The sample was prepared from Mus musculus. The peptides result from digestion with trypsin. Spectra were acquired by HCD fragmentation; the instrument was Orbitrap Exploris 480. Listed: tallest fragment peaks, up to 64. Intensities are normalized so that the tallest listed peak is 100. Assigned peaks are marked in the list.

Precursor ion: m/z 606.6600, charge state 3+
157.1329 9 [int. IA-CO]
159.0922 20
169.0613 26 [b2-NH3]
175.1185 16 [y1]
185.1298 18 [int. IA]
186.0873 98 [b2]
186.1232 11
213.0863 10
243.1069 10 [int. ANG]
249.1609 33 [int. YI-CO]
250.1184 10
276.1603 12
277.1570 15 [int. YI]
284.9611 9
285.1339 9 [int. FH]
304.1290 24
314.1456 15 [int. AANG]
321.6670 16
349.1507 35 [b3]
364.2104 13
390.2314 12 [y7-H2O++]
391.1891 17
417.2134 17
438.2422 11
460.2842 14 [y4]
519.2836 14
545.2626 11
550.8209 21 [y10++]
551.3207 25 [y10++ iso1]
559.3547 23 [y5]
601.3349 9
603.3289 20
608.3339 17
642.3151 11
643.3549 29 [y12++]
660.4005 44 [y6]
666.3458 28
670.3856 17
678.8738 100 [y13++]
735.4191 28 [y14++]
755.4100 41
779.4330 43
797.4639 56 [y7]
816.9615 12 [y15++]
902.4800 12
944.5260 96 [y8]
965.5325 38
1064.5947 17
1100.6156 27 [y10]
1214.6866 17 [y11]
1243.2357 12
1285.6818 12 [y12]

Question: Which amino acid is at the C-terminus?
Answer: That is arginine (R).

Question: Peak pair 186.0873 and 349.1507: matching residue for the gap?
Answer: Gap 163.0634: tyrosine (Y), residue mass 163.0633.

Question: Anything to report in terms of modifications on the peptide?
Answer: No.

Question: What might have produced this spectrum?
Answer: ANYIAANGVFHTVTALR
ID confidence: firm
Competing matches: none found
Further peaks fit a co-eluting peptide: FGKPDPIVSVIFKDEK, charge 3, m/z 607.01; its peaks: y5 666.3458, b7 755.4100, y6 779.4330, y8 965.5325, y9 1064.5947